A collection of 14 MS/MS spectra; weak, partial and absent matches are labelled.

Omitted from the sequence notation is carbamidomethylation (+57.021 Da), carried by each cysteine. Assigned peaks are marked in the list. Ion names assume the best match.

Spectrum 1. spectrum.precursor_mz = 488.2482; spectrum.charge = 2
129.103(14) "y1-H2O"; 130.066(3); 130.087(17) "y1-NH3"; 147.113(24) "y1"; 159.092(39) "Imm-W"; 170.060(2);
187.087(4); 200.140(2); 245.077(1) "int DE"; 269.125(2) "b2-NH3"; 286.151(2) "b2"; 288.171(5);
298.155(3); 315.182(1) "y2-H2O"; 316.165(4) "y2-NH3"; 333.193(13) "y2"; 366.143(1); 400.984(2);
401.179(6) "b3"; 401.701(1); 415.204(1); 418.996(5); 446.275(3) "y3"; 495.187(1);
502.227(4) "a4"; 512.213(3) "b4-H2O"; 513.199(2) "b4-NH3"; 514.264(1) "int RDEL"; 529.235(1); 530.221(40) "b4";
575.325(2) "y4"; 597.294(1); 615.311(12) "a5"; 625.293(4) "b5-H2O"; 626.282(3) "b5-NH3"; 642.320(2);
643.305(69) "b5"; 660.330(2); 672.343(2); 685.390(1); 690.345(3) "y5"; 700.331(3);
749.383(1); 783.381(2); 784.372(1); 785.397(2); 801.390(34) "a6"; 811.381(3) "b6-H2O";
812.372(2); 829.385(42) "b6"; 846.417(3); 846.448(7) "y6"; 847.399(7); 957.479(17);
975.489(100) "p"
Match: ERDELWK - 95%
PTMs: none | Monoisotopic mass: 974.4821 Da | Bond coverage: 6 of 6 | Residues whose order the peaks leave open: none

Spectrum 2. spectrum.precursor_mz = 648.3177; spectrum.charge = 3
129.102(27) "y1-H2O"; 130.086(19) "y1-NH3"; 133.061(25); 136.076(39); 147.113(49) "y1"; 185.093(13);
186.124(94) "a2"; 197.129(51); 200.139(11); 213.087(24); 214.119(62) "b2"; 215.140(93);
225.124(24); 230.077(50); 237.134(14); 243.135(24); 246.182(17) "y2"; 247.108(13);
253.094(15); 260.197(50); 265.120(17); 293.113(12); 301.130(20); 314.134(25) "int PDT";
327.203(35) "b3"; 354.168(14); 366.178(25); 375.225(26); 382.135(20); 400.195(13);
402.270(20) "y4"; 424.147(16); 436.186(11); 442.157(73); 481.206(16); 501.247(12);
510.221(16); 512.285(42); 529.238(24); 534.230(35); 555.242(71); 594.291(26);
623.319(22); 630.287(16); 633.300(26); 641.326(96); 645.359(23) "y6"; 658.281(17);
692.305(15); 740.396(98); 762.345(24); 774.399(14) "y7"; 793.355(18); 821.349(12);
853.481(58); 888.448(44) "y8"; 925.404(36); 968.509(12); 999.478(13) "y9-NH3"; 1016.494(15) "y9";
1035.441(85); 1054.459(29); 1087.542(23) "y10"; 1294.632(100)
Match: NVLPDTSEAQNENEGVVK - 99%
PTMs: none | Monoisotopic mass: 1941.9280 Da | Bond coverage: 10 of 17 | Residues whose order the peaks leave open: N1-V2, P4-E8, N13-E14, G15-V16

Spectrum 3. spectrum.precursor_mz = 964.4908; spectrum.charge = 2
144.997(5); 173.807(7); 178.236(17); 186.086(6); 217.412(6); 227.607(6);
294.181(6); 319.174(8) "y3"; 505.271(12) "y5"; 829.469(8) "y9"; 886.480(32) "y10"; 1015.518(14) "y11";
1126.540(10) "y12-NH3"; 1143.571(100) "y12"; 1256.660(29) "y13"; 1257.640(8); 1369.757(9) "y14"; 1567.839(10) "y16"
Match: GTDSPTLIQEGGPGISVSGR - 90%
PTMs: none | Monoisotopic mass: 1926.9647 Da | Bond coverage: 9 of 19 | Residues whose order the peaks leave open: G1-S4, P5-T6, G12-I15, S16-V17, S18-R20

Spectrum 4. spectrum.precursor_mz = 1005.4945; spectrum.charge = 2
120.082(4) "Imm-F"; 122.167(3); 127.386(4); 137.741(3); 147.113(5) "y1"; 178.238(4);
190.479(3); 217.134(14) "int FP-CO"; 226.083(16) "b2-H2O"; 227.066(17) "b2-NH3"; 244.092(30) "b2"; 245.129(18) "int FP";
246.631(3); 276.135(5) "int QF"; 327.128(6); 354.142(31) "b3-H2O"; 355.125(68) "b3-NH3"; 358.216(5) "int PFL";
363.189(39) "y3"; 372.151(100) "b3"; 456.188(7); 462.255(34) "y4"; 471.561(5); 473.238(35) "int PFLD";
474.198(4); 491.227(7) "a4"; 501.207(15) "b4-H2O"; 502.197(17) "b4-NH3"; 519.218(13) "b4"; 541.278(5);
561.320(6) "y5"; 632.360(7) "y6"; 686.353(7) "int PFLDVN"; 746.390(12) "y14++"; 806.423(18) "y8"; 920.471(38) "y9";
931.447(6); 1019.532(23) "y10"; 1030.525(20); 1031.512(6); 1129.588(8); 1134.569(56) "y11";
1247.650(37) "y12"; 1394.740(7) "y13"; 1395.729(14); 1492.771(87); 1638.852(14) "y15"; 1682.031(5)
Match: QDQFPFLDVNSSAVVSEK - 99%
PTMs: none | Monoisotopic mass: 2008.9742 Da | Bond coverage: 14 of 17 | Residues whose order the peaks leave open: Q1-D2, S16-E17

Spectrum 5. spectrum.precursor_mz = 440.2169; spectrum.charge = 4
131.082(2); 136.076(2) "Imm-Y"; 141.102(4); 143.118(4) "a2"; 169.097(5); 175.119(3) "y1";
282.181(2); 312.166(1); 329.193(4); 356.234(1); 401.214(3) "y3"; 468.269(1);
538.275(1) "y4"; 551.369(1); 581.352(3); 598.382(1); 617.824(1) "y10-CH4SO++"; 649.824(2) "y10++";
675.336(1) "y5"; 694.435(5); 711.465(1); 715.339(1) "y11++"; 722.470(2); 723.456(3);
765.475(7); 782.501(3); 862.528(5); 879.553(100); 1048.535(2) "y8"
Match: AVSAMSYLLM(+15.99)HHPER - 90%
PTMs: oxidation on M10 | Monoisotopic mass: 1756.8389 Da | Bond coverage: 7 of 14 | Residues whose order the peaks leave open: A1-A4, S6-Y7, L8-M10, P13-E14

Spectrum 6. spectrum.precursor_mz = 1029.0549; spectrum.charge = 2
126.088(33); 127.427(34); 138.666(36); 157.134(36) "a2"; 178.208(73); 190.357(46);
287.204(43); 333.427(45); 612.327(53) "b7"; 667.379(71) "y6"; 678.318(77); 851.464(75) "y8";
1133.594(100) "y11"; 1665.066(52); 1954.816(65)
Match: LADLGAAVAAAPGQPSPNPLNL - 60%; alternatively another sequence or form - 40%

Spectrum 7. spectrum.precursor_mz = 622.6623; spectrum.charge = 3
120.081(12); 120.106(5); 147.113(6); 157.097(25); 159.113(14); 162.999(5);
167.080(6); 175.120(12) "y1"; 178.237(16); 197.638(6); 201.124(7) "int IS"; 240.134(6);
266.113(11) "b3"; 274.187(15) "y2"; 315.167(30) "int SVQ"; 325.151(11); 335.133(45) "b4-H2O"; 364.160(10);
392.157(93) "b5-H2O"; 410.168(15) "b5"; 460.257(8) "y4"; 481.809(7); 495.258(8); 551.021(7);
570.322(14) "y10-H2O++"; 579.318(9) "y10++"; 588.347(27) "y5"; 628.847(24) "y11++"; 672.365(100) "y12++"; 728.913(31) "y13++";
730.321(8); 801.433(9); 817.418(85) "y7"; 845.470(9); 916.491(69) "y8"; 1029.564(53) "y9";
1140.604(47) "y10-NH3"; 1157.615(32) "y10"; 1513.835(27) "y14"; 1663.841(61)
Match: (-17.03)-QGPSGISVQLVNDKGEVR - 99%
PTMs: cyclisation to pyroglutamate on the N-terminus | Monoisotopic mass: 1864.9643 Da | Bond coverage: 13 of 17 | Residues whose order the peaks leave open: Q1-P3, N12-D13, G15-E16

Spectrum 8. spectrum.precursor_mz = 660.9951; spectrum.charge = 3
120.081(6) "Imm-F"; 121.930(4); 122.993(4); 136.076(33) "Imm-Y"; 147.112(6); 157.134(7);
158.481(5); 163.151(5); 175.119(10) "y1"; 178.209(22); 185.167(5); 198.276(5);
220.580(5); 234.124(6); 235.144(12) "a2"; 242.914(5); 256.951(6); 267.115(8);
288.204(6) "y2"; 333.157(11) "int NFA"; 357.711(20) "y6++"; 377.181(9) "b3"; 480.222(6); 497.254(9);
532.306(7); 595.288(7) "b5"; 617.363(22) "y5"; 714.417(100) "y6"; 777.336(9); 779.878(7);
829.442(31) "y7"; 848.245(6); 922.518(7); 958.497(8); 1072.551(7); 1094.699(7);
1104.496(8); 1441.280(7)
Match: YVNFALSNNEDPTVEIR - 99%
PTMs: none | Monoisotopic mass: 1979.9589 Da | Bond coverage: 7 of 16 | Residues whose order the peaks leave open: Y1-N3, F4-A5, L6-E10, T13-E15

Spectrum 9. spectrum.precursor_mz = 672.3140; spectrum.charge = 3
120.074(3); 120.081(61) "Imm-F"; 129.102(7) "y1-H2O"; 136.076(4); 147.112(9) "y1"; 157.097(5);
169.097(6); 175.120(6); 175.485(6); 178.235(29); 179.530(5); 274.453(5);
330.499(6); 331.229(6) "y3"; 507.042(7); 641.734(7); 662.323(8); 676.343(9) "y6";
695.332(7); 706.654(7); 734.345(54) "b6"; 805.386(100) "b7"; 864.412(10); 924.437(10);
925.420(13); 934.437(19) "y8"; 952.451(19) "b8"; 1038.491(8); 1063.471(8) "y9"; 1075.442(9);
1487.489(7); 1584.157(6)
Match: RFSIDDAFEEETDEAIK - 90%
PTMs: none | Monoisotopic mass: 2013.9167 Da | Bond coverage: 7 of 16 | Residues whose order the peaks leave open: R1-D6, T12-E14, A15-I16

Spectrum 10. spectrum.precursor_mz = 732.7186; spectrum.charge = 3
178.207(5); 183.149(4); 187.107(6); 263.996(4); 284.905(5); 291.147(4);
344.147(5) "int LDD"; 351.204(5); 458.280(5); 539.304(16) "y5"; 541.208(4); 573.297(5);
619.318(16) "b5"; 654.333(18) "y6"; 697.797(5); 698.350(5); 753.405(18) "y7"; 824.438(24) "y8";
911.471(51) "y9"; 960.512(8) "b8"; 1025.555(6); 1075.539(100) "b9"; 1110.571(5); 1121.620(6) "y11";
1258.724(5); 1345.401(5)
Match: RADIYLLDDPLSAVDAHVGR - 90%
PTMs: none | Monoisotopic mass: 2195.1335 Da | Bond coverage: 8 of 19 | Residues whose order the peaks leave open: R1-Y5, L6-D8, P10-L11, A16-R20

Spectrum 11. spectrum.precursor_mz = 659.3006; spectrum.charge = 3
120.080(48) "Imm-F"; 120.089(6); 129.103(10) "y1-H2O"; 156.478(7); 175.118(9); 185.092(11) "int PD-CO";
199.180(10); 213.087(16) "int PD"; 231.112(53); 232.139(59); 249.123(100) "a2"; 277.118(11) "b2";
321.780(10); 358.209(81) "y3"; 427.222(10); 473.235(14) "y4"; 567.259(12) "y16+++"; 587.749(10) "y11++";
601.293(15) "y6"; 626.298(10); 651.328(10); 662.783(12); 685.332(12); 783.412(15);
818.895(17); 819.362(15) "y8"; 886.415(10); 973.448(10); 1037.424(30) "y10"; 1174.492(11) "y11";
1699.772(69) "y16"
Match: EFPDTLVHSMAM(+15.99)GADPNK - 90%
PTMs: oxidation on M12 | Monoisotopic mass: 1974.8815 Da | Bond coverage: 7 of 17 | Residues whose order the peaks leave open: E1-F2, P3-V7, S9-M10, A11-M12, G13-A14, P16-K18

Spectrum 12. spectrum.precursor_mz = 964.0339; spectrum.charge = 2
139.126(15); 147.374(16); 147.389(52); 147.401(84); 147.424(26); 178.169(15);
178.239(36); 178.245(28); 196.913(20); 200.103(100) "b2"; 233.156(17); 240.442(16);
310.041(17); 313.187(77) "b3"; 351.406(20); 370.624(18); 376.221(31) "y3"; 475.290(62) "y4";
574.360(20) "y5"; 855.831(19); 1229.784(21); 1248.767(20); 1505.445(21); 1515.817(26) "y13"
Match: AQLVNTQQTQQIVVTQK - 90%
PTMs: none | Monoisotopic mass: 1926.0534 Da | Bond coverage: 6 of 16 | Residues whose order the peaks leave open: A1-Q2, N5-I12, T15-K17

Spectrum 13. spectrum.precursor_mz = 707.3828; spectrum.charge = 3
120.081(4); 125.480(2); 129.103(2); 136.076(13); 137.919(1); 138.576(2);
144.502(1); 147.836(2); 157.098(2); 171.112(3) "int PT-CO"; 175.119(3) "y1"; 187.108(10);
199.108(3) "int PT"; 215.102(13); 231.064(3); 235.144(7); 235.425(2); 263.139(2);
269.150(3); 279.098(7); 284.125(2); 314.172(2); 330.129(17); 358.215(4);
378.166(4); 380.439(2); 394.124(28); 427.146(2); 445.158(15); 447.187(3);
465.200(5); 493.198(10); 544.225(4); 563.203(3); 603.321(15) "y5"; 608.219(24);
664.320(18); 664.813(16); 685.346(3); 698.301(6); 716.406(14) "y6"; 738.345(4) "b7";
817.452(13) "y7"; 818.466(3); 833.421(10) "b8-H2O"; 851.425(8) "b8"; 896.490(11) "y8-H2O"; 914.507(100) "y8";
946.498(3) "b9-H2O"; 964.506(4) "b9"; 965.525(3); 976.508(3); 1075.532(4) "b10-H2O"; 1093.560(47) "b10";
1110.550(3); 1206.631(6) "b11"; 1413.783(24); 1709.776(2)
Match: EADLAHTLLEIPTLTQQAR - 99%
PTMs: none | Monoisotopic mass: 2119.1273 Da | Bond coverage: 9 of 18 | Residues whose order the peaks leave open: E1-T7, T15-A18

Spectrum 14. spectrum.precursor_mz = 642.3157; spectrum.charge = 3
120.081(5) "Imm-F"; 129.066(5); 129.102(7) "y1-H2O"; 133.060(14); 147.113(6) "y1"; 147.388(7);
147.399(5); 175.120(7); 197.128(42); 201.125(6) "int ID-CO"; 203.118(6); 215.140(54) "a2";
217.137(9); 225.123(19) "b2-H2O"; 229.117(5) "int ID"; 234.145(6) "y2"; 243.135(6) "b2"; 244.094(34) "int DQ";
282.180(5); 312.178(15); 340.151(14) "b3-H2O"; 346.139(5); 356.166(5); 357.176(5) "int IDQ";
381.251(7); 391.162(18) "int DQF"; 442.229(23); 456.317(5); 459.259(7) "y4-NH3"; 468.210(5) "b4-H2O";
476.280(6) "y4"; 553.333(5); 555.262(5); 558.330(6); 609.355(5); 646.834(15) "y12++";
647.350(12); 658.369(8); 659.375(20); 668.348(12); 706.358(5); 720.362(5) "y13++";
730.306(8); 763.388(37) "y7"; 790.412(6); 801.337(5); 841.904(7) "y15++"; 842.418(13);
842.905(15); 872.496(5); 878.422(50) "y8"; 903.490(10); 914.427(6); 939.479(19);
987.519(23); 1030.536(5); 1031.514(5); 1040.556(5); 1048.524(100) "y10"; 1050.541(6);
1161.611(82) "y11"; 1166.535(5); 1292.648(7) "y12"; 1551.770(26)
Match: EIDQFMLGLDGTENKSK - 99%
PTMs: none | Monoisotopic mass: 1923.9248 Da | Bond coverage: 10 of 16 | Residues whose order the peaks leave open: E1-I2, D3-Q4, G8-L9, G11-E13, N14-K15

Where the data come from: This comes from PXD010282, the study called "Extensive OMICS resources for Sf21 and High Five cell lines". Species in the dataset: Spodoptera frugiperda and Trichoplusia ni. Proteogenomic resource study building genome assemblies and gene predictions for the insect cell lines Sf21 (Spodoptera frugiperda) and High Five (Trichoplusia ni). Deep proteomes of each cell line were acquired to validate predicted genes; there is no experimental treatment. Proteins were subjected to digestion with trypsin. Fragments with a clear isotope pattern were recalculated as singly charged ions.